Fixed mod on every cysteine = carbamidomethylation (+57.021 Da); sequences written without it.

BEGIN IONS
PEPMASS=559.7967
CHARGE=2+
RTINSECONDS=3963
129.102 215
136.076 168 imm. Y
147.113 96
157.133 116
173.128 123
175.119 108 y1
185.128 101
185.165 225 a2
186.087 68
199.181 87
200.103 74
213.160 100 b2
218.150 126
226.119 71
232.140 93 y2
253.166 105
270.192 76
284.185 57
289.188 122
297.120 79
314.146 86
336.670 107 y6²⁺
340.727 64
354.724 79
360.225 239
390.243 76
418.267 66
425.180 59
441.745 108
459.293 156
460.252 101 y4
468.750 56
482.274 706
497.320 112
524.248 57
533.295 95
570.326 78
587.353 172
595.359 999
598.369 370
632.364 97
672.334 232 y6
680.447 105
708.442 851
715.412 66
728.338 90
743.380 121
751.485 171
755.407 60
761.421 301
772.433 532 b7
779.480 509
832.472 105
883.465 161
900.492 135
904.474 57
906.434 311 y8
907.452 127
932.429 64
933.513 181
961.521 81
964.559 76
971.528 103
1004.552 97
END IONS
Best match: LVYAPDLDGR
Estimated confidence: 99%
Competing matches: -
Chemical formula: C50H79N13O16
Mass error: +1.9 ppm
Matched intensity: 19%
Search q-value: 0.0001
Protein match: Conserved protein (Rv2405, P71738)
Protein positions: 72-81
Order not shown by the fragments: L1-V2, Y3-A4, P5-D6
Apparently also in the isolation window: LRPDILAQGQQVAAAK/3 at m/z 560.32, with 147.113 is y1 | 218.150 is y2 | 270.192 is b2 | 289.188 is y3 | 360.225 is y4 | 459.293 is y5 | 482.274 is b4 | 587.353 is y6 | 595.359 is b5 | 708.442 is b6 | 715.412 is y7 | 779.480 is b7 | 900.492 is y9 | 964.559 is b9 | 971.528 is y10

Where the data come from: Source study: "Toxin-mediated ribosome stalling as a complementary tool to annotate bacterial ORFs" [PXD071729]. Origin (species): Mycobacterium tuberculosis H37Rv. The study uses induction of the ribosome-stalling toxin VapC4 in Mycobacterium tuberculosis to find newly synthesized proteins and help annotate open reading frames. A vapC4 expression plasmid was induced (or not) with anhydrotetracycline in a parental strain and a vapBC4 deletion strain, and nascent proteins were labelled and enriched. The digestion used trypsin. Spectrometer: Orbitrap Eclipse.